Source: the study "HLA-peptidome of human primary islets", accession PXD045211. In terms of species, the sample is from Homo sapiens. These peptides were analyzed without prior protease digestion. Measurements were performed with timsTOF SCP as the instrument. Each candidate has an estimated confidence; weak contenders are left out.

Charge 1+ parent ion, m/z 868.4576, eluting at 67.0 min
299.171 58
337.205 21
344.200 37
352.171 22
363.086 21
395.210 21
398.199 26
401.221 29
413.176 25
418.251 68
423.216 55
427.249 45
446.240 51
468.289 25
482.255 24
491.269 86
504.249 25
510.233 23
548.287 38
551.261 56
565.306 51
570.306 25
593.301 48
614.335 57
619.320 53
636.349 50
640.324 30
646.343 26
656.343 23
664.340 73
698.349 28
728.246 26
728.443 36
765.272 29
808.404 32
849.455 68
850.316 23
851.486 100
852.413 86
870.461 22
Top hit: GLAGFFASV
Match probability: 0.95
Mods: none; Precursor error: +1.5 ppm; Intensity explained: 28%; Cleavages seen: 5 of 8; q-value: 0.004; Protein: Equilibrative nucleoside transporter 1 (SLC29A1, Q99808); Position in protein: 181-189; Observed mass: 867.450 Da; Order taken from the database: G1-L2, A3-G4, S8-V9
Ion assignments: 299.171 b(4), 423.216 y(4), 446.240 b(5), 565.306 a(6), 570.306 y(5), 593.301 b(6), 636.349 a(7), 646.343 b(7)-H2O, 664.340 b(7), 698.349 y(7)